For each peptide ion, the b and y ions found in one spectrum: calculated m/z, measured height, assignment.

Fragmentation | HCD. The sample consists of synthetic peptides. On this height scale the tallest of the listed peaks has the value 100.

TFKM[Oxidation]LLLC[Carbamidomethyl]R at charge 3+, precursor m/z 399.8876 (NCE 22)
175.119  5.00 y1; 224.620  4.00 y3++
249.123  4.00 b2; 262.630  2.00 b4++
281.163  2.00 y4++; 319.173  6.00 b5++
335.150  20.00 y2; 337.705  1.00 y5++
375.715  5.00 b6++; 377.218  3.00 b3
448.234  100.00 y3; 475.270  25.00 y7++
524.254  5.00 b4; 548.804  18.01 y8++
561.318  14.00 y4; 637.338  30.00 b5
674.402  4.00 y5; 750.422  4.00 b6
821.437  3.00 y6

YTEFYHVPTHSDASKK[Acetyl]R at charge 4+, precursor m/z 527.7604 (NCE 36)
175.119  18.01 y1; 265.118  13.00 b2
316.198  15.00 y5++; 390.207  5.00 y10+++
417.227  13.00 y7++; 468.916  15.00 y12+++
473.319  4.00 y3; 485.757  60.99 y8++
523.271  4.00 y13+++; 536.281  16.00 y9++
541.229  3.00 b4; 560.352  17.00 y4
572.294  9.00 y14+++; 584.807  100.00 y10++
631.389  42.99 y5; 634.341  37.01 y11++
648.990  12.00 y16+++; 702.871  15.00 y12++
746.416  42.99 y6; 784.402  11.00 y13++
833.448  79.00 y7; 857.937  11.00 y14++
970.506  14.00 y8; 1071.554  10.00 y9
1168.607  64.99 y10

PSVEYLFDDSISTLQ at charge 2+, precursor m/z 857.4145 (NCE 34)
147.076  100.00 y1; 185.092  11.00 b2
260.160  49.00 y2; 284.160  28.00 b3
361.208  4.00 y3; 413.203  37.01 b4
448.240  8.00 y4; 561.324  1.00 y5
576.266  35.01 b5; 689.350  36.01 b6
836.419  15.00 b7; 951.446  12.00 b8
1066.473  13.00 b9; 1153.505  18.01 b10
1266.589  2.00 b11; 1353.621  1.00 b12

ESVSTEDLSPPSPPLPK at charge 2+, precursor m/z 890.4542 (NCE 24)
217.082  2.00 b2; 244.166  15.00 y2
316.150  3.00 b3; 403.182  3.00 b4
454.302  1.00 y4; 504.230  1.00 b5
551.355  27.00 y5; 633.273  4.00 b6
638.387  2.00 y6; 735.440  5.00 y7
748.300  5.00 b7; 782.417  2.00 y15++
832.493  100.00 y8; 861.384  4.00 b8
919.525  38.99 y9; 948.416  9.00 b9
1032.609  9.00 y10; 1147.636  15.00 y11
1229.553  4.00 b12; 1276.678  11.00 y12
1377.726  8.00 y13; 1464.758  11.00 y14
1536.743  4.00 b15

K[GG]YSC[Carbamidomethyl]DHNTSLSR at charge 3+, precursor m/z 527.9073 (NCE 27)
175.119  2.00 y1; 262.151  3.00 y2
375.235  3.00 y3; 406.208  8.00 b2
407.712  9.00 y7++; 453.182  10.00 b6++
462.267  11.00 y4; 465.225  4.00 y8++
493.241  2.00 b3; 510.204  14.00 b7++
545.241  8.00 y9++; 560.727  3.00 b8++
563.315  18.99 y5; 588.757  100.00 y10++
670.288  52.00 y11++; 677.358  21.00 y6
768.298  4.00 b5; 814.417  4.00 y7
929.444  2.00 y8; 1176.506  1.00 y10

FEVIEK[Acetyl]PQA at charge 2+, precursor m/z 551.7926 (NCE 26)
218.114  5.00 y2; 277.118  60.99 b2
315.166  100.00 y3; 376.187  35.01 b3
394.713  5.00 b6++; 485.272  21.00 y4
489.271  9.00 b4; 614.314  2.00 y5
618.313  13.00 b5; 727.398  6.00 y6
788.419  29.00 b6; 826.467  8.00 y7

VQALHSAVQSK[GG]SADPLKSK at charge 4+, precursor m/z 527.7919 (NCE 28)
147.113  8.00 y1; 228.134  28.00 b2
234.145  8.00 y2; 275.161  4.00 b5++
286.692  23.00 y5++; 299.171  6.00 b3
318.677  2.00 b6++; 354.195  7.00 b7++
362.240  6.00 y3; 403.730  3.00 b8++
412.255  2.00 b4; 421.898  3.00 b11+++
423.240  3.00 y8++; 467.759  3.00 b9++
512.930  4.00 b14+++; 544.309  8.00 y9++
545.281  2.00 b15+++; 549.314  2.00 b5
566.304  24.00 y15+++; 572.377  47.00 y5
587.825  18.99 y10++; 603.999  11.00 y16+++
627.678  100.00 y17+++; 632.344  4.00 b11++
636.346  4.00 b6; 651.854  11.00 y11++
670.364  50.98 y18+++; 687.404  12.00 y6
701.388  8.00 y12++; 707.383  20.00 b7
736.907  8.00 y13++; 758.441  11.00 y7
768.892  7.00 b14++; 780.423  24.00 y14++
806.452  7.00 b8; 845.473  21.00 y8
848.952  13.00 y15++; 934.510  4.00 b9

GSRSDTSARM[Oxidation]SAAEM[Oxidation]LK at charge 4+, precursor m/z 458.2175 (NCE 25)
145.061  2.00 b2; 147.113  5.00 y1
252.114  4.00 b5++; 260.197  4.00 y2
301.162  3.00 b3; 302.638  17.00 b6++
304.160  11.00 y5++; 346.154  5.00 b7++
355.830  8.00 b10+++; 384.840  9.00 b11+++
388.194  2.00 b4; 407.232  11.00 y3
443.216  3.00 y12+++; 459.723  4.00 b9++
503.221  21.00 b5; 533.241  15.00 b10++
534.762  5.00 y9++; 536.275  35.01 y4
562.603  5.00 y15+++; 570.281  36.01 y10++
576.757  87.99 b11++; 591.614  3.00 y16+++
604.269  15.00 b6; 607.312  100.00 y5
612.275  37.99 b12++; 613.797  56.01 y11++
647.794  8.00 b13++; 664.321  7.00 y12++
678.349  3.00 y6; 691.301  2.00 b7
712.315  1.00 b14++

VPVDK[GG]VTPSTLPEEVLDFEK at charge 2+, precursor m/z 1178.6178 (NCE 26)
197.128  5.00 b2; 411.224  7.00 b4
423.224  14.00 y3; 538.251  15.00 y4
651.335  16.00 y5; 653.362  45.00 b5
752.430  85.01 b6; 853.478  83.98 b7
973.509  6.00 y16++; 1031.023  16.00 y17++
1105.541  50.98 y9; 1129.083  21.00 y19++
1138.610  6.00 b10; 1218.625  8.00 y10
1251.694  29.00 b11; 1406.705  9.00 y12
1503.758  100.00 y13; 1604.805  50.98 y14
1606.832  12.00 b14; 1703.874  10.00 y15

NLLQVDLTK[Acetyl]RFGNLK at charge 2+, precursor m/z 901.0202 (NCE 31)
147.113  8.00 y1; 228.134  91.02 b2
260.197  7.00 y2; 341.218  85.01 b3
374.240  4.00 y3; 431.261  17.00 y4
469.277  7.00 b4; 568.345  14.00 b5
578.330  21.00 y5; 617.351  5.00 y10++
683.372  7.00 b6; 730.915  20.00 y12++
734.431  14.00 y6; 787.457  72.02 y13++
827.967  5.00 b14++; 843.999  7.00 y14++
904.536  18.99 y7; 1005.584  43.99 y8
1118.668  49.00 y9; 1223.711  13.00 b10
1233.695  100.00 y10; 1332.763  85.01 y11
1427.801  6.00 b12; 1460.822  70.02 y12
1541.844  5.00 b13; 1573.906  23.00 y13

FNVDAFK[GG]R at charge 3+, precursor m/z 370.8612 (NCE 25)
175.119  23.00 y1; 209.132  2.00 y2++
262.119  60.01 b2; 282.666  7.00 y3++
318.185  14.00 y4++; 361.187  6.00 b3
375.698  11.00 y5++; 417.257  40.99 y2
425.233  20.00 y6++; 476.214  7.00 b4
482.254  4.00 y7++; 547.251  7.00 b5
564.325  46.00 y3; 635.362  50.00 y4
750.389  100.00 y5; 849.458  6.00 y6

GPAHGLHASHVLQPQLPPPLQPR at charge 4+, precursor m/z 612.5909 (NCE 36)
155.081  3.00 b2; 175.119  5.00 y1
226.119  30.00 b3; 272.172  6.00 y2
305.687  10.00 y5++; 354.214  41.99 y6++
363.178  3.00 b4; 400.230  5.00 y3
402.740  35.01 y7++; 420.199  2.00 b5
435.899  12.00 b13+++; 468.249  2.00 b14+++
483.239  32.01 b10++; 513.314  3.00 y4
532.773  40.99 b11++; 533.283  24.00 b6
589.315  37.99 b12++; 610.367  40.99 y5
653.344  66.99 b13++; 670.342  2.00 b7
701.871  2.00 b14++; 707.420  54.98 y6
741.379  6.00 b8; 765.900  8.00 b15++
804.473  100.00 y7; 822.442  2.00 b16++
828.411  2.00 b9; 917.557  7.00 y8
965.470  6.00 b10; 1064.538  2.00 b11
1177.623  5.00 b12; 1305.681  7.00 b13